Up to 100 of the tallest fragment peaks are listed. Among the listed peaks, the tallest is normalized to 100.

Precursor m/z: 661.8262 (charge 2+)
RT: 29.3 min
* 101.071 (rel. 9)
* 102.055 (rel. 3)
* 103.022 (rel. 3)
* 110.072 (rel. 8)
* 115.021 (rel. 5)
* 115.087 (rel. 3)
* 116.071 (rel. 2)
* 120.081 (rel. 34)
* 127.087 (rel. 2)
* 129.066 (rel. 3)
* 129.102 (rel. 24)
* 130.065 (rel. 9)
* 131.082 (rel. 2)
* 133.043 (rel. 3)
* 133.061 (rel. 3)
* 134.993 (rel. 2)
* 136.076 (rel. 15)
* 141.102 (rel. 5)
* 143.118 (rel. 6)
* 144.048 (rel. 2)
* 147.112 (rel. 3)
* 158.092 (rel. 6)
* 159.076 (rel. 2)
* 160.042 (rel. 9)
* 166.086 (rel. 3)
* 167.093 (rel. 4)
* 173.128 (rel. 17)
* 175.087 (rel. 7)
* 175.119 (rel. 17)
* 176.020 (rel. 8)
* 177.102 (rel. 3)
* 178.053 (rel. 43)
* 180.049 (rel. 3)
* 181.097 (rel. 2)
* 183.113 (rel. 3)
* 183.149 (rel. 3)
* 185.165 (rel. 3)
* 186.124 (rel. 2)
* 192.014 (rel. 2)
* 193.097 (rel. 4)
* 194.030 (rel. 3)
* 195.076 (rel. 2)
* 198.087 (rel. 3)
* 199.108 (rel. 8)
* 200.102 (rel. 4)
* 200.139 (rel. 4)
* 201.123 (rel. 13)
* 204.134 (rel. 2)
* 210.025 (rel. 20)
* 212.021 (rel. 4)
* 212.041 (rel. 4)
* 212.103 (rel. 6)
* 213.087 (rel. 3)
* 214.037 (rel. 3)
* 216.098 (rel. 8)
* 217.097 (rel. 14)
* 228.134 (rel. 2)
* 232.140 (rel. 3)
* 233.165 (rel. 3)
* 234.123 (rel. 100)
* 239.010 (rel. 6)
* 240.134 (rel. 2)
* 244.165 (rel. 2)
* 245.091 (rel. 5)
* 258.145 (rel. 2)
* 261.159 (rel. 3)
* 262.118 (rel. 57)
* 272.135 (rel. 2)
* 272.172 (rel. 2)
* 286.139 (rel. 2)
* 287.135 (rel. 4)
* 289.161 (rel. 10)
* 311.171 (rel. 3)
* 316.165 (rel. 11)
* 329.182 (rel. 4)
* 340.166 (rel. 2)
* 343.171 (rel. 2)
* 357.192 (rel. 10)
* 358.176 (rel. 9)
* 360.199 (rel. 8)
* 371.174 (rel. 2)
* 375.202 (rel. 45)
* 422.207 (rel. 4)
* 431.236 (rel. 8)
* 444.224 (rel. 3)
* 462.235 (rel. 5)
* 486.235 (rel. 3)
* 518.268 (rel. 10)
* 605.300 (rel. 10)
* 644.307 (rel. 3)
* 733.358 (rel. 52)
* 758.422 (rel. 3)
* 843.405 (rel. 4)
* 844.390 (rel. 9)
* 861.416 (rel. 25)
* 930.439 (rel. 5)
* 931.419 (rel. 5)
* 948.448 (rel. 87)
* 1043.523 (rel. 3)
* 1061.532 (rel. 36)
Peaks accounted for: 175.119 y1, 232.140 y2, 289.161 y3, 360.199 y4, 431.236 y5, 518.268 y6, 605.300 y7, 733.358 y9, 861.416 y10, 948.448 y11, 1061.532 y12, 262.118 b2, 375.202 b3, 462.235 b4, 158.092 y1-NH3, 272.135 y3-NH3, 343.171 y4-NH3, 843.405 y10-H2O, 844.390 y10-NH3, 422.207 y10-H2O(2+), 930.439 y11-H2O, 931.419 y11-NH3, 1043.523 y12-H2O, 245.091 b2-NH3, 357.192 b3-H2O, 358.176 b3-NH3, 444.224 b4-H2O, 644.307 b6-NH3, 234.123 a2, 129.066 internal-AG, 131.082 internal-SA-CO, 159.076 internal-SA, 173.128 internal-LS-CO, 183.113 internal-LS-H2O, 198.087 internal-SQ-H2O, 200.102 internal-QA, 201.123 internal-LS, 216.098 internal-SQ, 233.165 internal-FL-CO, 261.159 internal-FL, 287.135 internal-SQA, 311.171 internal-LSQ-H2O, 329.182 internal-LSQ, 101.071 imm. Q, 120.081 imm. F
Candidates: {"NFLSQAGSSAAGGR": "near certain, 99%"}
Modified residues: none | Precursor error: +0.3 ppm | Bonds covered: 11 of 13 | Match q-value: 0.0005 | Species: Macrostomum lignano | Order not shown by the fragments: N1-F2, A6-G7

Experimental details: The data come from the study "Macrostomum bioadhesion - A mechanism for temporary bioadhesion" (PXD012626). The biological source of the sample is Macrostomum lignano. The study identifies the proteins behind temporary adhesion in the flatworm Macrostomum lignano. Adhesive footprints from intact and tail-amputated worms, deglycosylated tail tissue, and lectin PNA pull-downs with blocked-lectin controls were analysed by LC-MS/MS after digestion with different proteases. Conditions of this sample: strain: DV1; material: adhesive footprints. Peptides were generated by digestion with trypsin. The instrument in this experiment was Q Exactive; ions were fragmented by HCD.